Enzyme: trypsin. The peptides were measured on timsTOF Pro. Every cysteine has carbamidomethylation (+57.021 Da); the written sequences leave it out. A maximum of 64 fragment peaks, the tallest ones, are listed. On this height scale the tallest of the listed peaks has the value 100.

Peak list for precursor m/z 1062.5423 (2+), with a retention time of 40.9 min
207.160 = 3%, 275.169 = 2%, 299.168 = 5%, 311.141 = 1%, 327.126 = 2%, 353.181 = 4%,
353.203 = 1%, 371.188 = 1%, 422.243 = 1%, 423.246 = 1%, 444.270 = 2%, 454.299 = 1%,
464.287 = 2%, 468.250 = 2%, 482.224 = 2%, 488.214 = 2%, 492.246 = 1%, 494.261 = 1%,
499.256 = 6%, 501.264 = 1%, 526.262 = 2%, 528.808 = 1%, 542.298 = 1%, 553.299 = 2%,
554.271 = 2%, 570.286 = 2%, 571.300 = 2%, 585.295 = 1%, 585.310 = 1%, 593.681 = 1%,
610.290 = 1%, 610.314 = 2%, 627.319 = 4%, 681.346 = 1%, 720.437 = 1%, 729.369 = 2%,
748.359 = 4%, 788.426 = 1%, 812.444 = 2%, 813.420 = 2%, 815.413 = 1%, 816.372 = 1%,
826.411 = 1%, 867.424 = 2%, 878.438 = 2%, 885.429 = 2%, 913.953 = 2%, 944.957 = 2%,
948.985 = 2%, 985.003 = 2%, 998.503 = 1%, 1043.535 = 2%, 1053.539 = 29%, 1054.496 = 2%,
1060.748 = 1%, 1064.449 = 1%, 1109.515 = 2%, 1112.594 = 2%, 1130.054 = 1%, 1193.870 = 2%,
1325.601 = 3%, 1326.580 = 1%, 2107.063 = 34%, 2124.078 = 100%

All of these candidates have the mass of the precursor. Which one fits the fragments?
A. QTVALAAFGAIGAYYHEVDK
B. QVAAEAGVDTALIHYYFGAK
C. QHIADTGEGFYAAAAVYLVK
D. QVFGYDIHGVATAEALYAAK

B - QVAAEAGVDTALIHYYFGAK. Per candidate, the matched b and y ions number 2 for A, 12 for B, 1 for C and 2 for D.

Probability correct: 99%
Peak identities:
275.169 y3
299.168 b3
353.181 b4-NH3
422.243 y4
482.224 b5-NH3
499.256 b5
542.298 a6
570.286 b6
585.310 y5
610.290 b7-NH3
627.319 b7
748.359 y6
813.420 y15++
885.429 y7
944.957 b18-H2O++
948.985 y18++
998.503 y8
1053.539 parent-H2O++
2124.078 parent